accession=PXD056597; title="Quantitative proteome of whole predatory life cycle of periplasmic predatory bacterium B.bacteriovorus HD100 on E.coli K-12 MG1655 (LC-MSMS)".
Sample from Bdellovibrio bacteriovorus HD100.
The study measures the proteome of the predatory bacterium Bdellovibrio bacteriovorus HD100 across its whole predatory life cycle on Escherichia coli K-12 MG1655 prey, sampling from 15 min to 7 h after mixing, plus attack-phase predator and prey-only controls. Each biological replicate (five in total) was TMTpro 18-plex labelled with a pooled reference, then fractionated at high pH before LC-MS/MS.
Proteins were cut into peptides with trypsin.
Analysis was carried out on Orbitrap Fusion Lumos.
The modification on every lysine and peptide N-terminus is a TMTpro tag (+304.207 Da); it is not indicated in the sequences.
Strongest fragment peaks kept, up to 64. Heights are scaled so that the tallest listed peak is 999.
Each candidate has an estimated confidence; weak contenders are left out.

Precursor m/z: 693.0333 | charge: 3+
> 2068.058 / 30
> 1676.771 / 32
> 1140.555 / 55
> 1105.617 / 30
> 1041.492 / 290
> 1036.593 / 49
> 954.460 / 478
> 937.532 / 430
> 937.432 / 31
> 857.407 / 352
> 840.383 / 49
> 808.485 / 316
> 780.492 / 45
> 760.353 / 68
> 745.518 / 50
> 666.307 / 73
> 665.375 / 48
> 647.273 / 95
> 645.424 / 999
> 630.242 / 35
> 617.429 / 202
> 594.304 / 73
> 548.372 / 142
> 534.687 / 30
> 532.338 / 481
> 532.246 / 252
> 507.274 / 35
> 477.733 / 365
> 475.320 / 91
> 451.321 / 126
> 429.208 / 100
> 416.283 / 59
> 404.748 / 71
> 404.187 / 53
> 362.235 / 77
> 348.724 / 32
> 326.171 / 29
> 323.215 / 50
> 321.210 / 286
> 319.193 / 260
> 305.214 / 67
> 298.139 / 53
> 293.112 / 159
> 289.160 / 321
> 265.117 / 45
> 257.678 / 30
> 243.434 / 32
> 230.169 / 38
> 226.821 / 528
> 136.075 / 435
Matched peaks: 289.160 y2, 404.187 y3, 532.246 y4, 647.273 y5, 760.353 y6, 857.407 y7, 429.208 y7++, 954.460 y8, 477.733 y8++, 1041.492 y9, 1140.555 y10, 362.235 b1, 475.320 b2, 532.338 b3, 645.424 b4, 808.485 b5, 937.532 b6, 1036.593 b7, 630.242 y5-NH3, 840.383 y7-NH3, 937.432 y8-NH3, 1105.617 b8-H2O, 617.429 a4, 780.492 a5, 265.117 YE-CO internal, 293.112 YE internal, 326.171 PLD internal, 666.307 PPLDQD internal, 136.075 Y immonium, 305.214 intact tag
Shortlist:
- GIGIYEVSPPLDQDNR [very high]
PTMs: only the fixed ones
Formula: C85[13C]7H146N22[15N]2O30
Theoretical neutral mass: 2076.0812 Da
Error: -1.5 ppm
Intensity explained: 75%
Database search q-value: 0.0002
Observed mass: 2076.078 Da
Order taken from the database: N15-R16